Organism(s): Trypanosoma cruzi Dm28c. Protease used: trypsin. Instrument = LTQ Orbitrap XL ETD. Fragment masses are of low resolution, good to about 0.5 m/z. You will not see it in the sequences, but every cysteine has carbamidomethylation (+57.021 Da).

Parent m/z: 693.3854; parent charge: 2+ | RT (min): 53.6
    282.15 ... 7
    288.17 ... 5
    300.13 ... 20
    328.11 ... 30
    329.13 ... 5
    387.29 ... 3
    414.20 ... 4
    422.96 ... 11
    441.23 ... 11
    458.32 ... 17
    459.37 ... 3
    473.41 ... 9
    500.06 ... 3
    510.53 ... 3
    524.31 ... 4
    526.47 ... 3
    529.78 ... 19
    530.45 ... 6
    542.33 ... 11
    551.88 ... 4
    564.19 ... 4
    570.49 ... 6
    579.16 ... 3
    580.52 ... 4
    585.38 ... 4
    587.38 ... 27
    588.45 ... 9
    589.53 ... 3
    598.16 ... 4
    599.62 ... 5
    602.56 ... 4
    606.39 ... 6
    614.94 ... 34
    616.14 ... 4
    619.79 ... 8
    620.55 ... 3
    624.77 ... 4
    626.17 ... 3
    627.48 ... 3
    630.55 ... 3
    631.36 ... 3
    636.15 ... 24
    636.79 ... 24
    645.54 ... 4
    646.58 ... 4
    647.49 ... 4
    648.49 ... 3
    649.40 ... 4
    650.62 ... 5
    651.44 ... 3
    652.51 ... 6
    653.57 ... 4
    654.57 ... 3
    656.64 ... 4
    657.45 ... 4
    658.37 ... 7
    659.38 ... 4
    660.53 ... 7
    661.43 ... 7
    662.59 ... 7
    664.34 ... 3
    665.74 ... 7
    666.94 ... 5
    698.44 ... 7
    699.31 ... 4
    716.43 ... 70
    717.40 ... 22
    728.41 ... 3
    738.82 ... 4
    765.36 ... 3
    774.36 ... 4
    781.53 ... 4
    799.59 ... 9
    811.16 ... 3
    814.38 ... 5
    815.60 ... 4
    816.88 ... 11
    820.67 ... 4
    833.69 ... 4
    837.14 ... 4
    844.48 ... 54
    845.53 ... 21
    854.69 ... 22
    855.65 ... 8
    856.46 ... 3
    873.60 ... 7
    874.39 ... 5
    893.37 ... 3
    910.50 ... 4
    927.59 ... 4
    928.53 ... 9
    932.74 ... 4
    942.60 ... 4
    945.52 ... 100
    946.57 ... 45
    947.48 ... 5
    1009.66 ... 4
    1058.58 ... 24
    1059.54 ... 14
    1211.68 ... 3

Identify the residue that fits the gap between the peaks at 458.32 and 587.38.
The spacing of 129.06 matches glutamate (E), whose residue mass is 129.04.

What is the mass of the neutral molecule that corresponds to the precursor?
1384.756 Da, i.e. (m/z − 1.00728) × 2.

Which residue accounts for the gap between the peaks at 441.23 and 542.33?
Delta = 101.10; match: threonine (T) (residue mass 101.05).

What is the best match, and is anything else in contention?
[Formyl]-EGLITKEEAVLR, 0.90

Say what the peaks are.
  288.17 y2
  300.13 a3
  328.11 b3
  387.29 y3
  422.96 y7++
  441.23 b4
  458.32 y4
  459.37 y4 iso1
  473.41 y8++
  524.31 b5-H2O
  529.78 y9++
  542.33 b5
  587.38 y5
  588.45 y5 iso1
  614.94 y11++
  698.44 y6-H2O
  716.43 y6
  717.40 y6 iso1
  844.48 y7
  845.53 y7 iso1
  910.50 b8-H2O
  927.59 y8-H2O
  928.53 b8 or y8-NH3
  945.52 y8
  946.57 y8 iso1
  1058.58 y9
  1059.54 y9 iso1